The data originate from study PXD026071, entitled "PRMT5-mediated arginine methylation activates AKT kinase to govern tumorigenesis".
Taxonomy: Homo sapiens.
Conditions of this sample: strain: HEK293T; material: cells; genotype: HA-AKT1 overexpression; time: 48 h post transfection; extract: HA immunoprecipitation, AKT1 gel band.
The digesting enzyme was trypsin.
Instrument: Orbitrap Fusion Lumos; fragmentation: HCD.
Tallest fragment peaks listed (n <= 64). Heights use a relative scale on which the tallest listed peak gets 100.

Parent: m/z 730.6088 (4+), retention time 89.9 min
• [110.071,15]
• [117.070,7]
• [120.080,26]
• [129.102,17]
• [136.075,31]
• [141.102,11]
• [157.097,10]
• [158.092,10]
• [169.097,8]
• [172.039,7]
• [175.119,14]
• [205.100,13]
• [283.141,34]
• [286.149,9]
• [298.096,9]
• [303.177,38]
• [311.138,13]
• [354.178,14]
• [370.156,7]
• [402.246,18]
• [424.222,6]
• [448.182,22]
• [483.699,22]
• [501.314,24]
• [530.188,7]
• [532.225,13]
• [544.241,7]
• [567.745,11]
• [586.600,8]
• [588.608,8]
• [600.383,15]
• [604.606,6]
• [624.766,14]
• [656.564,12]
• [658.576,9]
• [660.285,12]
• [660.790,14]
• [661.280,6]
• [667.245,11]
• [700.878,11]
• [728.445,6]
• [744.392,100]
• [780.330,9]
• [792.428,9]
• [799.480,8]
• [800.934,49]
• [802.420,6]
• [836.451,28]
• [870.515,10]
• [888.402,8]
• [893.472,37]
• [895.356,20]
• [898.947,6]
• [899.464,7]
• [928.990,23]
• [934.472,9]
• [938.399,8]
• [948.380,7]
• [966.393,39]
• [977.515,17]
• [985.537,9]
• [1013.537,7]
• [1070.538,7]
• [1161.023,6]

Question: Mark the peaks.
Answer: 175.119 is y1 +R | 303.177 is y3 +AG | 402.246 is y4 +V | 501.314 is y5 +V | 600.383 is y6 +V | 728.445 is y7 +Q | 799.480 is y8 +A | 870.515 is y9 +A | 985.537 is y10 +D | 700.878 is y13++ +VC(+57.02)R | 744.392 is y14++ +S | 800.934 is y15++ +I | 836.451 is y16++ +A | 893.472 is y17++ +N | 928.990 is y18++ +A | 977.515 is y19++ +P | 370.156 is b3 +TMH | 530.188 is b4 +C(+57.02) | 667.245 is b5 +H | 780.330 is b6 +L | 895.356 is b7 +D | 448.182 is b7++ | 966.393 is b8 +A | 483.699 is b8++ | 532.225 is b9++ +P | 567.745 is b10++ +A | 624.766 is b11++ +N | 660.285 is b12++ +A | 158.092 is y1-NH3 | 286.149 is y3-NH3 | 792.428 is y15-NH3++ | 948.380 is b8-H2O | 205.100 is a2 | 938.399 is a8 | 141.102 is int(AP-CO) | 169.097 is int(AP) | 283.141 is int(PAN) | 298.096 is int(HC(+57.02)) | 354.178 is int(APAN) | 110.071 is immonium H | 660.790 is b12++ isotope

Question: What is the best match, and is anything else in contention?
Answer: TMHC(+57.02)HLDAPANAISVC(+57.02)RDAAQVVVAGR, probability 99%